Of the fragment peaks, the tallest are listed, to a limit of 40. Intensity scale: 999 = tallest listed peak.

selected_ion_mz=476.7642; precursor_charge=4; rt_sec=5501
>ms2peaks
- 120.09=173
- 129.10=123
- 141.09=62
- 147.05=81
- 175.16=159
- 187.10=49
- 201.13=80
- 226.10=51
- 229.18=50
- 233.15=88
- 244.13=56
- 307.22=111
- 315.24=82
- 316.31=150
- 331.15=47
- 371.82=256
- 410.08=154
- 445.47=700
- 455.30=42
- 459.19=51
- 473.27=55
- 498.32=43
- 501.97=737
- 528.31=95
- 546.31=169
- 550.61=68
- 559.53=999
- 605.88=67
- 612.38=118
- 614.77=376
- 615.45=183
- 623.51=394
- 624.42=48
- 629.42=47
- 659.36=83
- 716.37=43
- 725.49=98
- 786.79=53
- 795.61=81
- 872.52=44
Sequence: ADKSGSLQDLFLNALRR (0.99)
PTMs: none
Calculated mass: 1903.0276 Da
Bonds covered: 11 of 16
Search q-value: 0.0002
Protein match: RNA-binding protein Hfq (hfq, A0ABU5LL07)
Location: 23-39
Observed mass: 1903.028 Da
Peak identities: y1 = 175.16, y2 = 331.15, y5 = 629.42, y6++ = 371.82, y7++ = 445.47, y9++ = 559.53, y10++ = 623.51, y14++ = 795.61, b2 = 187.10, b3 = 315.24, b5 = 459.19, b6 = 546.31, b7 = 659.36, y4-NH3 = 498.32, y5-NH3 = 612.38, y6-NH3 = 725.49, y7-NH3 = 872.52, b6-H2O = 528.31, y8++ or y13+++ = 501.97, immonium F = 120.09

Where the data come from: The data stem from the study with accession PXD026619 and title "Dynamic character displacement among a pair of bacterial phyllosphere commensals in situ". Species in the dataset: Rhizobium sp. Leaf68 and Sphingomonas sp. Leaf257. The enzyme used for digestion was trypsin. Acquisition details: instrument Orbitrap Fusion, fragmentation HCD. Fragment tolerance: 0.5 m/z.